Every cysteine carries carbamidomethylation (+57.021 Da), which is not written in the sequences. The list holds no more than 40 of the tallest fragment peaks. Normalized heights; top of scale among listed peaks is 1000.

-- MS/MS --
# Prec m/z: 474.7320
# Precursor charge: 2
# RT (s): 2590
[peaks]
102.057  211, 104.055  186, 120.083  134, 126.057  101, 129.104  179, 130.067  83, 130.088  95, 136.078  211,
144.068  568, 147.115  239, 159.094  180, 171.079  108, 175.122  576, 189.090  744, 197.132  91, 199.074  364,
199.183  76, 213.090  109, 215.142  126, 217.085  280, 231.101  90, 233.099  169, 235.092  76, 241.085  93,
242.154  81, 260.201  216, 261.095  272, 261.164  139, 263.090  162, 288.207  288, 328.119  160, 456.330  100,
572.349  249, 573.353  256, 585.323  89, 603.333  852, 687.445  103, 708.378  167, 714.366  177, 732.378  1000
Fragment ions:
175.122 → y1+
288.207 → y2+
603.333 → y4+
732.378 → y5+
217.085 → b2+
585.323 → y4-H2O+
714.366 → y5-H2O+
199.074 → b2-H2O+
328.119 → b3-H2O+
189.090 → a2+
213.090 → TE-H2O internal
231.101 → TE internal
102.057 → imm. E
159.094 → imm. W
Suggested sequence: DTEEWLR
Probability correct: 0.90
Competing matches: n/a
Elemental formula: C41H61N11O15 | Precursor error: +15.4 ppm | Backbone bonds with an ion: 4 of 6 | Precursor neutral mass: 947.449 Da

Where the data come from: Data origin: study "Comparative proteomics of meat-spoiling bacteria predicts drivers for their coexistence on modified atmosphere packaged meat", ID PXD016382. Experimental condition: material: bacterial cells; medium: meat simulation medium; time: exponential growth phase. Proteins were cut into peptides with trypsin. MS instrument: Q Exactive HF-X | fragmentation: HCD.